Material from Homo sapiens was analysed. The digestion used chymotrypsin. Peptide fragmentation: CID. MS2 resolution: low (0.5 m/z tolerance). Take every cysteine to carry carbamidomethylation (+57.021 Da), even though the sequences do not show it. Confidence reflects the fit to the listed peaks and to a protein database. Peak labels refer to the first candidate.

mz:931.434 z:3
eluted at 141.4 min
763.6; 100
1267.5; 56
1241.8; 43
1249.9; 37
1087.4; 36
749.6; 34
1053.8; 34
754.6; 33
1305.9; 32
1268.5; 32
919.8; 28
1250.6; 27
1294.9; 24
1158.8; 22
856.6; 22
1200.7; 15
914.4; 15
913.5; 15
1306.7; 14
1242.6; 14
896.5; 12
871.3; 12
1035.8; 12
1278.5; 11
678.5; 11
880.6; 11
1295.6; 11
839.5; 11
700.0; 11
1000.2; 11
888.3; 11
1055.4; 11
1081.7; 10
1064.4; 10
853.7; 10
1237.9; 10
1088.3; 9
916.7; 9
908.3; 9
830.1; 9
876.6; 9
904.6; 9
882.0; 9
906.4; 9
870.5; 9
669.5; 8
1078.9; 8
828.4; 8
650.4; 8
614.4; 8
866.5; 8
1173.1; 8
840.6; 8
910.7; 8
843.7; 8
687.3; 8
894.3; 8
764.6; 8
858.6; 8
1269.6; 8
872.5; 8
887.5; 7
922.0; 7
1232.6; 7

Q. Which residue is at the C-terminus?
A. W = tryptophan.

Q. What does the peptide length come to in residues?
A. Residue count: 25.

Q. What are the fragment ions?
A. 908.3 [y8], 1055.4 [y9 +F], 1267.5 [y11 +PD], 1053.8 [y19^2+], 1158.8 [y21^2+ +PL], 687.3 [b6], 678.5 [b12^2+], 763.6 [b14^2+ +GL], 1000.2 [b18^2+], 1035.8 [b19^2+ +A], 1064.4 [b20^2+ +G], 1173.1 [b22^2+ +AM(ox)], 1237.9 [b23^2+ +E], 1294.9 [b24^2+ +N], 894.3 [b8-H2O], 754.6 [b14-H2O^2+], 1268.5 [y11 iso1]

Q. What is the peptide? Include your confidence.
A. DTPYPLPKSDQIGLPDFNAGAM(ox)ENW [0.99]